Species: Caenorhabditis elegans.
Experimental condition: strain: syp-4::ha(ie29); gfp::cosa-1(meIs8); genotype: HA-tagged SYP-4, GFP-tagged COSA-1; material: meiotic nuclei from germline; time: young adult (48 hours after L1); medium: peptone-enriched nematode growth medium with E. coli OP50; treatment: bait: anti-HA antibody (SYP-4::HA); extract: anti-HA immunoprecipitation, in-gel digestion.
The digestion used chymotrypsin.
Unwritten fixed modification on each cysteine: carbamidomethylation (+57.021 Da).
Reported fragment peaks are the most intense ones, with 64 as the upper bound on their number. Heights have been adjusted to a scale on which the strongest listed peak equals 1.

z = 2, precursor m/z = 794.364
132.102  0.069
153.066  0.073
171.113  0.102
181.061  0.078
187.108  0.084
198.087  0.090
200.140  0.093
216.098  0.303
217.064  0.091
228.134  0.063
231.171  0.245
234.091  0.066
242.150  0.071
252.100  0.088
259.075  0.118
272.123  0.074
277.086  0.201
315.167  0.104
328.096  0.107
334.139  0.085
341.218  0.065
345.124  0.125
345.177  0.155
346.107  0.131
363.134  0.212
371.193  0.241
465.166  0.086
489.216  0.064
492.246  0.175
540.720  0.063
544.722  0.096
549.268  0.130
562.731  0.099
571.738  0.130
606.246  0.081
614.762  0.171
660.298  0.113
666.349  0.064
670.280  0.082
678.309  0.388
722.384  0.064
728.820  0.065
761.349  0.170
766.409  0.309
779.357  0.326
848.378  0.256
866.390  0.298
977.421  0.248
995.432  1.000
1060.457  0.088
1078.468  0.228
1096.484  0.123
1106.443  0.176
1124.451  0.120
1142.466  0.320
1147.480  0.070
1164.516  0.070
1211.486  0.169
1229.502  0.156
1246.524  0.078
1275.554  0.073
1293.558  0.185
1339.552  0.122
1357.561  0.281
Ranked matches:
#1 KSEFGETSEM(ox)SQVL	0.99
Modifications: oxidation on M10 | Monoisotopic mass: 1586.7134 Da | Explained intensity: 74% | Backbone bonds with an ion: 11 of 13 | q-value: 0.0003 | Order not fixed by the main ion series: K1-E3
Peak identities: 132.102 y1+, 198.087 SQ-H2O internal, 200.140 QV-CO internal, 216.098 SQ internal, 228.134 QV internal, 231.171 y2+, 259.075 EM(ox)-H2O internal, 277.086 EM(ox) internal, 315.167 SQV internal, 334.139 EFG internal, 341.218 y3-H2O+, 345.124 M(ox)SQ-H2O internal, 345.177 b3+, 363.134 M(ox)SQ internal, 465.166 TSEM(ox) internal, 489.216 b9-H2O++, 492.246 b4+, 549.268 b5+, 562.731 b10-H2O++, 571.738 b10++, 606.246 b11-H2O++, 660.298 b6-H2O+, 670.280 b12-H2O++, 678.309 b6+, 728.820 b13++, 761.349 b7-H2O+, 779.357 b7+, 848.378 b8-H2O+, 866.390 b8+, 977.421 b9-H2O+, 995.432 b9+, 1078.468 y10-H2O+, 1096.484 y10+, 1124.451 b10-H2O+, 1142.466 b10+, 1211.486 b11-H2O+, 1229.502 b11+, 1293.558 b12-CH4SO+, 1339.552 b12-H2O+, 1357.561 b12+